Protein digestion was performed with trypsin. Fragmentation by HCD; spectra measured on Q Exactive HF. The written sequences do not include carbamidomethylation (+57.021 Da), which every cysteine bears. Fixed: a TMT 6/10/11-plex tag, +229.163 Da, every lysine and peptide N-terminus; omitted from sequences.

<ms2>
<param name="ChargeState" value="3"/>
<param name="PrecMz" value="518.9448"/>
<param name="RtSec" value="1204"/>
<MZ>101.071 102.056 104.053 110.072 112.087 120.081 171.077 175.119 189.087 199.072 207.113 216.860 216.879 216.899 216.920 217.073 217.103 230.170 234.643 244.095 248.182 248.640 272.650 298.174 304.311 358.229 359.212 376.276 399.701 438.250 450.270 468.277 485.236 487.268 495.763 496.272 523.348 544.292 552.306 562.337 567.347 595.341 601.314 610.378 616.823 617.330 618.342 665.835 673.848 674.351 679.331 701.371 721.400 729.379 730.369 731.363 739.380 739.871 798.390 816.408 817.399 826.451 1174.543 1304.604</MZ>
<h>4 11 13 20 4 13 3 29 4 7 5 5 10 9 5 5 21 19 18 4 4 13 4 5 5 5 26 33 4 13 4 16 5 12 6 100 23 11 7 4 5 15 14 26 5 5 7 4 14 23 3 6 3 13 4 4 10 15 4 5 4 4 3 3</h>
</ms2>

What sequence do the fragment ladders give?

Precursor m/z = 518.9448, charge = 3+, neutral mass = 1553.813 Da.

From a start of water plus a proton (19.018), the y ions read from the C-terminal end:
y1 376.276: +357.258 = K(+229.16)
y2 523.348: +147.072 = F
y3 610.378: +87.030 = S
y5 826.451: +216.073 = tentatively D + T, or E + S, order unknown
The gap from the last y ion to the whole peptide (MH+) is 728.37, which corresponds to a stretch that the mass alone does not identify

Start at 1.007 (a proton) and follow the b series from the N-terminus:
b1 358.229: +357.222 = Q with the terminal +229.16
b2 487.268: +129.039 = E
b3 544.292: +57.024 = G
b4 601.314: +57.022 = G
b5 729.379: +128.065 = Q
b6 816.408: +87.029 = S

Across the two ladders, b 816.408 to the complement of y 610.378: 129.04 = E

The sequence assigned to this spectrum is QEGGQSESFK, and its computed mass is 1553.809 Da.

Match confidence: very high
Annotated peaks: 101.07 [imm(Q)], 102.06 [imm(E)], 120.08 [imm(F)], 230.17 [tag ion], 244.10 [internal-EGG], 358.23 [b1+], 376.28 [y1+], 487.27 [b2+], 523.35 [y2+], 544.29 [b3+], 601.31 [b4+], 610.38 [y3+], 721.40 [y4-H2O+], 729.38 [b5+], 798.39 [b6-H2O+], 816.41 [b6+], 826.45 [y5+]